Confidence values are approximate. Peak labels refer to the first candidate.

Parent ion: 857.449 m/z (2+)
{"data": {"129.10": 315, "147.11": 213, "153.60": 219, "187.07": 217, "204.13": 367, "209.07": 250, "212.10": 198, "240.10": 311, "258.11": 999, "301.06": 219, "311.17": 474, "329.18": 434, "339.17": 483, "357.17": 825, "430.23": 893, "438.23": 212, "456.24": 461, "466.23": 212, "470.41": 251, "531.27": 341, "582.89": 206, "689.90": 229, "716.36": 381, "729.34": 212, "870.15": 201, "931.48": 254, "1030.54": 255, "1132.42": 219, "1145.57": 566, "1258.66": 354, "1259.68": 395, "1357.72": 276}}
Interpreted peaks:
m/z 147.11: y1
m/z 204.13: y2
m/z 430.23: y4
m/z 531.27: y5
m/z 931.48: y9
m/z 1030.54: y10
m/z 1145.57: y11
m/z 1258.66: y12
m/z 1357.72: y13
m/z 187.07: b2
m/z 258.11: b3
m/z 357.17: b4
m/z 456.24: b5
m/z 129.10: y1-H2O
m/z 240.10: b3-H2O
m/z 339.17: b4-H2O
m/z 438.23: b5-H2O
m/z 329.18: a4
Rank 1: EGAVVIDVGTNKTPEGK - 99%
Matched intensity: 68%; Bonds covered: 11 of 16; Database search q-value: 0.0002; Protein: Bifunctional protein FolD (folD, A0A0K2G8C4); Taxon: Nitrospira moscoviensis; Residues whose order the peaks leave open: E1-G2, G9-K12, P14-E15

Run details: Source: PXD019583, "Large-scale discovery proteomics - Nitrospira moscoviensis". Species of origin: Nitrospira moscoviensis. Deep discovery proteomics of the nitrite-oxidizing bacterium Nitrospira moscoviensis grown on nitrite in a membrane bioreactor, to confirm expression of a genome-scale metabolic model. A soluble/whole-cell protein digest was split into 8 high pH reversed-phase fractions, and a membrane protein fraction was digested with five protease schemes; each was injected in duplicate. The sample: run type: fraction series; strain: M-1; genome: NZ_CP011801.1; material: cells; medium: NOB mineral salts medium with nitrite; setting: membrane bioreactor, steady state; extract: soluble protein fraction, high pH reversed-phase fractionated; fraction: high pH fraction 2. Protease used: trypsin. MS/MS acquired on Q Exactive.